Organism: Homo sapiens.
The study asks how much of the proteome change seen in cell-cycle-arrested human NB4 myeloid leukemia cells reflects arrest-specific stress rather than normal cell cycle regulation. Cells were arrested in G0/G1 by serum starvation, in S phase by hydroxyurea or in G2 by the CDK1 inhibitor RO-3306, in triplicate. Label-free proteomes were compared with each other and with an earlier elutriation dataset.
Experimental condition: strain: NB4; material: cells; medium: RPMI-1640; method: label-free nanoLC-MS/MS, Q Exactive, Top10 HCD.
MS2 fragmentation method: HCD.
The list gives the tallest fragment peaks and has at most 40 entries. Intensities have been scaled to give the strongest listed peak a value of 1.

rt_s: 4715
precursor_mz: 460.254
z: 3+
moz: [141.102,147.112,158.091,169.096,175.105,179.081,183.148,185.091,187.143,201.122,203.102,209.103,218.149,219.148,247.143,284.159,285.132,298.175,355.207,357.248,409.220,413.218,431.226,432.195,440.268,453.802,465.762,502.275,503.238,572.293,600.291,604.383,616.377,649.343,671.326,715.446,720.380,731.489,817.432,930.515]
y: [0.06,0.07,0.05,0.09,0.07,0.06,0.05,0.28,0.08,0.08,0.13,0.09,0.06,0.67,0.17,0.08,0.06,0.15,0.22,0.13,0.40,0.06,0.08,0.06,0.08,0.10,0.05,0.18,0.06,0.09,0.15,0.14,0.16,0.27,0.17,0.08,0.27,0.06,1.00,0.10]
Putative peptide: FVTTLPAFFHAK
Match probability: 99%
Formula: C69H99N15O15
Matched intensity: 77%
Organism: Homo sapiens
Order not shown by the fragments: F1-V2
Peaks accounted for:
817.43: y7
219.15: a2
409.22: y7++
185.09: int TT-H2O
720.38: y6
649.34: y5
355.21: y3
502.28: y4
671.33: int PAFFHA
247.14: b2
600.29: int PAFFH
203.10: int TT
930.52: y8
169.10: int PA
209.10: int HA
431.23: b4-H2O
201.12: y2-NH3
147.11: y1
175.11: int TT-CO
285.13: int FH
141.10: int PA-CO
218.15: y2
503.24: int AFFH
465.76: y8++